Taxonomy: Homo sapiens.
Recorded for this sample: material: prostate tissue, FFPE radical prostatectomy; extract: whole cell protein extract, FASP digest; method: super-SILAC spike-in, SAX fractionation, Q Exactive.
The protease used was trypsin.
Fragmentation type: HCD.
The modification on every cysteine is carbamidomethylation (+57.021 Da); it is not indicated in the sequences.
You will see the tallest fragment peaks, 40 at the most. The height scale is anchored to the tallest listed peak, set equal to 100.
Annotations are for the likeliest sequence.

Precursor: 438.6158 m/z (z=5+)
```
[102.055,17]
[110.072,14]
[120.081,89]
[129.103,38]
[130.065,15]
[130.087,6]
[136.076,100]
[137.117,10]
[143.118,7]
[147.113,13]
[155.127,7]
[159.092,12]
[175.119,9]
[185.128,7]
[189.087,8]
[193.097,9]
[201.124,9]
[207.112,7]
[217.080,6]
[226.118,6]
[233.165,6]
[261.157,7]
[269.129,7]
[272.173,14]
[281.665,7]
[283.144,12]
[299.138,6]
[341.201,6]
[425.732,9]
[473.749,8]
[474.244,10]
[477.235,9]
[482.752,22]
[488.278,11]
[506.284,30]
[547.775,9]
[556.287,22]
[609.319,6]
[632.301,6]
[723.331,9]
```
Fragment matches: 136.076 -> imm. Y, 120.081 -> imm. F, 506.284 -> y4+, 556.287 -> y9++, 482.752 -> y8++, 102.055 -> imm. E, 272.173 -> y2+, 110.072 -> imm. H, 159.092 -> imm. W, 474.244 -> y8-NH3++, 547.775 -> y9-NH3++, 175.119 -> y1+, 425.732 -> y7++, 473.749 -> y8-H2O++, 189.087 -> internal TD-CO, 217.080 -> internal TD
Sequences that fit:
1. LKN(deam)WEEGGYFNTDKPHPR - 85%
Modified residues: deamidation on N3; Precursor error: +4.0 ppm; Share of listed intensity explained: 63%; Measured neutral mass: 2188.043 Da